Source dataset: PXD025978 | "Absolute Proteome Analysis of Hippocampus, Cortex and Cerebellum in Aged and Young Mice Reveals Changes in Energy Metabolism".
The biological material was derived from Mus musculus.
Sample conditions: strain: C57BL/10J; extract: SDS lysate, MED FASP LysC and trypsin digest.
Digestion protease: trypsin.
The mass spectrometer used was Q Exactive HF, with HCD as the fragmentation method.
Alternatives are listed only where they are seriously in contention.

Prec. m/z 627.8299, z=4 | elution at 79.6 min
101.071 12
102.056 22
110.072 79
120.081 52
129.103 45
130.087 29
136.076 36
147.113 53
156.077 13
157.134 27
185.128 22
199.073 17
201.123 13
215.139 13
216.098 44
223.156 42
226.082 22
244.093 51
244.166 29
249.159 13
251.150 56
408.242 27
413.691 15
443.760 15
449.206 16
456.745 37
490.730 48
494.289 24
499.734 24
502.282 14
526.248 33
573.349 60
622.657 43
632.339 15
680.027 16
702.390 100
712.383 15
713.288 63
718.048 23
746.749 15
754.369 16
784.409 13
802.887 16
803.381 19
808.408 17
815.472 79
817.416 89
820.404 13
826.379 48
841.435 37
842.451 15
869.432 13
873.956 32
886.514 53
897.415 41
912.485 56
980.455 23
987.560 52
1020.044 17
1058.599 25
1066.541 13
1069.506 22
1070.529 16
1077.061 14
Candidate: NEINSTSTFRVLPHPSFVYTAK
P(correct): 60%
Alternatives: something unlisted, 40%
Peak assignments: 102.06 E immonium; 110.07 H immonium; 120.08 F immonium; 129.10 y1-18; 130.09 y1-17; 136.08 Y immonium; 147.11 y1; 201.12 y2-17; 216.10 a2; 226.08 b2-18; 244.09 b2; 456.75 y8^2; 680.03 y18^3; 718.05 y19^3; 912.49 y8
Further peaks fit a co-eluting peptide: HLTMDDLATALEGNRVK (3+), giving 251.15 b2; 573.35 y5; 702.39 y6; 815.47 y7; 826.38 b7; 886.51 y8; 897.42 b8; 987.56 y9; 1058.60 y10; 1069.51 b10